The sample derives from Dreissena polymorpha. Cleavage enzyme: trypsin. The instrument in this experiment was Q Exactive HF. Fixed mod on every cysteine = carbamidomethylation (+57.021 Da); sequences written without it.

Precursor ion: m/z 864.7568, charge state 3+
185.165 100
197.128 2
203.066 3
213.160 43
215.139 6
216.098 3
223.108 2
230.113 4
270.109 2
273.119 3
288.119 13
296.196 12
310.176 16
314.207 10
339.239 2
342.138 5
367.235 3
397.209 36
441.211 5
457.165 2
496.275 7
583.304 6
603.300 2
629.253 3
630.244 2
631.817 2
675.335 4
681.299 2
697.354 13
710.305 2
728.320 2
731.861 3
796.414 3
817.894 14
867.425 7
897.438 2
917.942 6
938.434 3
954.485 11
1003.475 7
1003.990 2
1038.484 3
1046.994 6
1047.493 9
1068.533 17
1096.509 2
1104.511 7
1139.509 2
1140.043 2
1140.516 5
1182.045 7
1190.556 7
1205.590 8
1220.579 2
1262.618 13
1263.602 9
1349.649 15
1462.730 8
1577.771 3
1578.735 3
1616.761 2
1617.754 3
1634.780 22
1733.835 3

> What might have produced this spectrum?
VITADSGNTVGDLSGHNGTVNSVSYK
Confidence: high, 99%

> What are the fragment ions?
310.176  y2
397.209  y3
496.275  y4
583.304  y5
697.354  y6
796.414  y7
954.485  y9
1068.533  y10
1205.590  y11
603.300  y11++
1262.618  y12
631.817  y12++
1349.649  y13
675.335  y13++
1462.730  y14
731.861  y14++
1577.771  y15
1634.780  y16
817.894  y16++
1733.835  y17
867.425  y17++
917.942  y18++
1003.475  y20++
1046.994  y21++
1104.511  y22++
1140.043  y23++
1190.556  y24++
213.160  b2
314.207  b3
1616.761  y16-H2O
1617.754  y16-NH3
1038.484  y21-NH3++
1182.045  y24-NH3++
296.196  b3-H2O
367.235  b4-H2O
185.165  a2
197.128  int IT-H2O
203.066  int DS
215.139  int IT
216.098  int NT
270.109  int TAD-H2O
273.119  int GNT
288.119  int TAD
1047.493  y21++ iso1

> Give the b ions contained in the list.
b2 and b3.